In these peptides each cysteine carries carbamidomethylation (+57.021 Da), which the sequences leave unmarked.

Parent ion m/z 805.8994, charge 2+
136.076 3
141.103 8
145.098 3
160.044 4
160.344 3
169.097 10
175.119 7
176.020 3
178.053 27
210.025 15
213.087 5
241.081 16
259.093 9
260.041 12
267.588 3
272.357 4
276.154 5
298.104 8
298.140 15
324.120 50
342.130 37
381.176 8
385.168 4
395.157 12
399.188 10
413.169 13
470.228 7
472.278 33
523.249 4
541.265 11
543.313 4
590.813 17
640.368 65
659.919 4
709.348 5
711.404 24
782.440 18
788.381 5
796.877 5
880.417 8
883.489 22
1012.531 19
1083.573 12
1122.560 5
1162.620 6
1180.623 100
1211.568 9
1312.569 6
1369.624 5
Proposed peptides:
#1 (ac)-SETAPAETAAPAPVEK, probability 0.99
Modifications: acetylation on the N-terminus; Elemental formula: C69H111N17O27; Mass error: +0.4 ppm; Bonds covered: 11 of 15; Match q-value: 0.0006; Measured neutral mass: 1609.784 Da; Stretches of unproven order: S1-E2, T3-A4, P13-V14, E15-K16
Labelled peaks:
  141.103 internal AP-CO
  169.097 internal AP
  241.081 b2-H2O
  259.093 b2
  276.154 y2
  298.140 internal PAE
  342.130 b3-H2O
  399.188 internal ETAP
  413.169 b4-H2O
  470.228 internal PAETA
  472.278 y4
  541.265 internal PAETAA
  543.313 y5
  590.813 y12(2+)
  640.368 y6
  711.404 y7
  782.440 y8
  883.489 y9
  1012.531 y10
  1083.573 y11
  1162.620 y12-H2O
  1180.623 y12

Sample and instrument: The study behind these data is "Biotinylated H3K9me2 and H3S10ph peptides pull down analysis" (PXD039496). Sample from Mus musculus. Sample details: strain: EGFP-SSC cell line; material: spermatogonial stem cell lysate; treatment: H3K9me2 peptide bait; time: 48 h differentiation co-culture; extract: biotin-streptavidin peptide pull-down, on-bead digest. The proteins underwent trypsin digestion. Instrument for these spectra: Orbitrap Fusion Lumos. The software merged each recognised isotope cluster into one peak at charge 1.